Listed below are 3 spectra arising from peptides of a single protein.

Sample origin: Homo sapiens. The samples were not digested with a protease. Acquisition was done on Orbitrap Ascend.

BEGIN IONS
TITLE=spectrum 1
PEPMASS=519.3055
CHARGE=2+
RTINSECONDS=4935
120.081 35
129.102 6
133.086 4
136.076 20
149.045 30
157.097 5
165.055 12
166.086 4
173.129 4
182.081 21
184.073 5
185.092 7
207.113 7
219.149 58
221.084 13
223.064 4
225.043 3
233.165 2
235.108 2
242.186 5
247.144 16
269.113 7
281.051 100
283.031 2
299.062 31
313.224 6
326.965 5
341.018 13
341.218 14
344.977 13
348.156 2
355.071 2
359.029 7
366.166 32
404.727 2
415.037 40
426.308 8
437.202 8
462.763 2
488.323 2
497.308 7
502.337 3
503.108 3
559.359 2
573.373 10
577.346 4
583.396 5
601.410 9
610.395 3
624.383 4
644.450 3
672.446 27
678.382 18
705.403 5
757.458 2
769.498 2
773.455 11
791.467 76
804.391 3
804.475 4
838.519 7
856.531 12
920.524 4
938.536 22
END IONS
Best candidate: VFIKLAPSY, probability 99%
Labelled peaks: 791.467: y7, 219.149: a2, 120.081: immonium F, 366.166: y3, 672.446: b6, 938.536: y8, 182.081: y1, 136.076: immonium Y, 678.382: y6, 247.144: b2, 856.531: b8, 773.455: y7-H2O, 601.410: b5, 426.308: internal-IKLA, 437.202: y4, 269.113: y2, 838.519: b8-H2O, 185.092: internal-PS, 313.224: internal-KLA, 242.186: internal-IK, 157.097: internal-PS-CO, 583.396: b5-H2O, 920.524: y8-H2O, 502.337: internal-FIKL, 644.450: a6, 769.498: b7, 348.156: y3-H2O, 488.323: b4

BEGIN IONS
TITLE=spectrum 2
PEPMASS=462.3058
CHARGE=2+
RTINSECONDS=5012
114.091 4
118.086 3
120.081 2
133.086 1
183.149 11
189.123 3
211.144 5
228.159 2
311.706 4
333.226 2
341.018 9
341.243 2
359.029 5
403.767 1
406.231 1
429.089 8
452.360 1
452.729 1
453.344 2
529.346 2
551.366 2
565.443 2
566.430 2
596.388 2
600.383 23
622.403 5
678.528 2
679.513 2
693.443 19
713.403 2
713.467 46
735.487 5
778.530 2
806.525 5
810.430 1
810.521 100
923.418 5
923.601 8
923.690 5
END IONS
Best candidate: LPLARLAAV, probability 95%
Labelled peaks: 810.521: y8, 713.467: y7, 600.383: y6, 183.149: a2, 923.601: precursor, 622.403: internal-PLARLA, 806.525: b8, 211.144: b2, 735.487: b7, 189.123: y2, 118.086: y1, 529.346: y5, 551.366: b5, 778.530: a8, 403.767: b8++

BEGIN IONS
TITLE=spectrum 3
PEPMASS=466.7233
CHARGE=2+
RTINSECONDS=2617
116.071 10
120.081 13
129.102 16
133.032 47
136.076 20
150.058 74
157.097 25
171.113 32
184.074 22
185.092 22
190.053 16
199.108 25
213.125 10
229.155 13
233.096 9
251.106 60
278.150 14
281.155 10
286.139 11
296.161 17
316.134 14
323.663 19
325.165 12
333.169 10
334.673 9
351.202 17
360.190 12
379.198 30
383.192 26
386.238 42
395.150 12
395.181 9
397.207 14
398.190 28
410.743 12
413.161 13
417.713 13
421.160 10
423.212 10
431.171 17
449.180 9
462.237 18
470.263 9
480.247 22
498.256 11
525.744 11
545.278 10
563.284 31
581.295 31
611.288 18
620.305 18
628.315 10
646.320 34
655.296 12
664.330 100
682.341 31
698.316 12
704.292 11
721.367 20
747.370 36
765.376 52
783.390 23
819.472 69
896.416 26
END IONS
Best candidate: TPSPPTTTM, probability 95%
Labelled peaks: 664.330: b7-H2O, 150.058: y1, 251.106: y2, 765.376: b8-H2O, 171.113: a2, 581.295: b6, 682.341: b7, 563.284: b6-H2O, 379.198: internal-PSPP, 383.192: b4, 199.108: b2, 783.390: b8, 480.247: b5, 462.237: b5-H2O, 296.161: internal-PPT, 397.207: internal-PPTT, 278.150: internal-PPT-H2O, 498.256: internal-PPTTT, 286.139: b3, 233.096: y2-H2O

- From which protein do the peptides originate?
  Mucin-2 (MUC2, Q02817).